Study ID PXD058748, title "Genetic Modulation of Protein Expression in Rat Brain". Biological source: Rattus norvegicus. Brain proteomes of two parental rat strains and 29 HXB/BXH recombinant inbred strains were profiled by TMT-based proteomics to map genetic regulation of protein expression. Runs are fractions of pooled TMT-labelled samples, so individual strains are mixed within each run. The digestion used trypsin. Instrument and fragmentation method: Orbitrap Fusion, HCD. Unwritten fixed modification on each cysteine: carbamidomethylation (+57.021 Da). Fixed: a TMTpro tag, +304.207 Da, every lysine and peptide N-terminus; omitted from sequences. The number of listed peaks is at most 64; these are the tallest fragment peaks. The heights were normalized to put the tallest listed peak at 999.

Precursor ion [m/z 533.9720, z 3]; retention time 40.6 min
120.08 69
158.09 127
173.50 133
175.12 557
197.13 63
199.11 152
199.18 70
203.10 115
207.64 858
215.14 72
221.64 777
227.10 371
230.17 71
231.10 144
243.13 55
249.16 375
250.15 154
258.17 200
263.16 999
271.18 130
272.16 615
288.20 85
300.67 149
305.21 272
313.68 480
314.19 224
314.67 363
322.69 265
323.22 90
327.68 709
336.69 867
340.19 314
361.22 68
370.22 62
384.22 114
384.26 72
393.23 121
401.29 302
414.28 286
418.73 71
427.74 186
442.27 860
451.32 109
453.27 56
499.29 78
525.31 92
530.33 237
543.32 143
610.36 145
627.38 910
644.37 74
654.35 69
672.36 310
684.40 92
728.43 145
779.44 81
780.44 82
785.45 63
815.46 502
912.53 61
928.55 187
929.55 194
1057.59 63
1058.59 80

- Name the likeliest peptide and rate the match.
  HTELSTPELLR (confident, 99%)

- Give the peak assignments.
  [(158.09, "y1-NH3"), (175.12, "y1"), (199.11, "int TP"), (203.10, "int TE-CO"), (215.14, "int EL-CO"), (221.64, "b1++"), (227.10, "int PE"), (231.10, "int TE"), (243.13, "int EL"), (263.16, "b2-H2O++"), (271.18, "y2-NH3"), (272.16, "b2++"), (288.20, "y2"), (305.21, "tag ion"), (314.19, "y5++"), (327.68, "b3-H2O++"), (336.69, "b3++"), (340.19, "int PEL"), (384.22, "b4-H2O++"), (384.26, "y3-NH3"), (393.23, "b4++"), (401.29, "y3"), (414.28, "a1"), (427.74, "b5-H2O++"), (442.27, "b1"), (453.27, "int PELL"), (525.31, "b2-H2O"), (530.33, "y4"), (543.32, "b2"), (610.36, "y5-NH3"), (627.38, "y5"), (644.37, "a3"), (654.35, "b3-H2O"), (672.36, "b3"), (728.43, "y6"), (785.45, "b4"), (815.46, "y7"), (928.55, "y8"), (929.55, "y8 isotope"), (1057.59, "y9"), (1058.59, "y9 isotope")]

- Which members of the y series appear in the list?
  y1, y2, y3, y4, y5, y6, y7, y8 and y9.

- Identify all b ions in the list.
  b1, b2, b3 and b4.